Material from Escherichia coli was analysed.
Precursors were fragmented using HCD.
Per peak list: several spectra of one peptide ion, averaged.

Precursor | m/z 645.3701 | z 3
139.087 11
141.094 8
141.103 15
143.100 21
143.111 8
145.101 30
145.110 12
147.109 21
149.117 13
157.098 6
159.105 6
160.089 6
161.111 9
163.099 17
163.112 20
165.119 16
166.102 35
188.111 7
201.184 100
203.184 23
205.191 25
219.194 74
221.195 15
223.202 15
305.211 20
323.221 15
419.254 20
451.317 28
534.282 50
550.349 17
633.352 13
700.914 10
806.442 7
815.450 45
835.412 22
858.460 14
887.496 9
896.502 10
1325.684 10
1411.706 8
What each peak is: [(305.211, "cleaved tag"), (419.254, "b1"), (451.317, "y1"), (534.282, "b2"), (550.349, "y4 2+"), (633.352, "b3"), (700.914, "y7 2+"), (835.412, "b5")]
Best match: [+304.2054]-NDVSDSEK[+304.2054]K[+304.2054]
ID confidence: 99%
Mods: an iTRAQ 8-plex tag on the N-terminus, an iTRAQ 8-plex tag on K8 and an iTRAQ 8-plex tag on K9
Theoretical neutral mass: 1933.0884 Da
Order not fixed by the main ion series: S4-D5, S6-K8